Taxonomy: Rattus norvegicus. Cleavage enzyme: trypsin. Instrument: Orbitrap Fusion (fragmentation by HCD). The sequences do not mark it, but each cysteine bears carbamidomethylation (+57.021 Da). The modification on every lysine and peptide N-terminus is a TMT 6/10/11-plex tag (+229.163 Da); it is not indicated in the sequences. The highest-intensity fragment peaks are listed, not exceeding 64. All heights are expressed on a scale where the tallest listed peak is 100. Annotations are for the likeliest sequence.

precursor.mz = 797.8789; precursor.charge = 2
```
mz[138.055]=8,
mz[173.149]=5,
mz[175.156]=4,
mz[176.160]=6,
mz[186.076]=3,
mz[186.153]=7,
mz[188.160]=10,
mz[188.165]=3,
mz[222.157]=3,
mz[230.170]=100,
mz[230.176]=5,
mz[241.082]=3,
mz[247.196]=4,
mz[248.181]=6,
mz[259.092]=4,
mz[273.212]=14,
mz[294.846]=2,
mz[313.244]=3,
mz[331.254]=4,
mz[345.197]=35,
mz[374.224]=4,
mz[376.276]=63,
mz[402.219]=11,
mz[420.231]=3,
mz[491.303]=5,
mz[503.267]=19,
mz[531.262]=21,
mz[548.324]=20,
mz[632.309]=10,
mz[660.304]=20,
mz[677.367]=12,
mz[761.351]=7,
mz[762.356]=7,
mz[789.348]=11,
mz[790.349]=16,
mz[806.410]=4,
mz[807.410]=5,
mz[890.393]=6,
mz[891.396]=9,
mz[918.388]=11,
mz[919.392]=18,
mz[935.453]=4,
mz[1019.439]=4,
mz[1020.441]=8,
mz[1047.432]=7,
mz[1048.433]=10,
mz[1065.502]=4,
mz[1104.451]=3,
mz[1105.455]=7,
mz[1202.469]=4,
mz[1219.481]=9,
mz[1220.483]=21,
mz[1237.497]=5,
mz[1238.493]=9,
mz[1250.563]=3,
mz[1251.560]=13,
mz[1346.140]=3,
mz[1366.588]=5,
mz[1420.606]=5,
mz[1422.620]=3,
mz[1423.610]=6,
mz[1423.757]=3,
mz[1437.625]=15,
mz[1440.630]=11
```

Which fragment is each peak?
376.28 is y1; 491.30 is y2; 548.32 is y3; 677.37 is y4; 806.41 is y5; 935.45 is y6; 1250.56 is y9; 345.20 is b1; 402.22 is b2; 531.26 is b3; 660.30 is b4; 789.35 is b5; 918.39 is b6; 1047.43 is b7; 1104.45 is b8; 1219.48 is b9; 374.22 is a2; 503.27 is a3; 632.31 is a4; 761.35 is a5; 890.39 is a6; 1019.44 is a7; 230.17 is whole tag

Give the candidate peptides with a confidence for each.
* DGEEEEEGDK (prob. 99%)

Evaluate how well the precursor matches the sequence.
The error is +1.3 ppm, given a calculated m/z of 797.8779.